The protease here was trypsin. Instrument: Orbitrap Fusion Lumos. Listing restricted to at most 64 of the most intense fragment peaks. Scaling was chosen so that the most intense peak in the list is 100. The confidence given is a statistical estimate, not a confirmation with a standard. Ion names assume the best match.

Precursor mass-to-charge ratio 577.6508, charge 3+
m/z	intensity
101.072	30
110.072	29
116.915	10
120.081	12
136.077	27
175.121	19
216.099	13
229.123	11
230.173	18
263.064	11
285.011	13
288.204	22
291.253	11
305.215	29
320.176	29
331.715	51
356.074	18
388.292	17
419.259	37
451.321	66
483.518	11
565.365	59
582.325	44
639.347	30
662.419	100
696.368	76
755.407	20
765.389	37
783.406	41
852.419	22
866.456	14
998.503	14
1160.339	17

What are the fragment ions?
y3 at 662.419; b5 at 696.368; y1 at 451.321; y2 at 565.365; y3++ at 331.715; b3 at 582.325; b6 at 783.406; b2 at 419.259; b6-H2O at 765.389; b4 at 639.347; Q immonium at 101.072; intact tag at 305.215; Y immonium at 136.077; b7-H2O at 852.419; a6 at 755.407; b8 at 998.503; internal SQ at 216.099

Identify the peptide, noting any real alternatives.
(tmtpro)-GGYGGSSQAPNK(tmtpro) (high)

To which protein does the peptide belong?
Ubiquitin-associated protein 2 (Ubap2, Q91VX2), residues 996 to 1007.

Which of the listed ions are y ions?
y1, y2 and y3.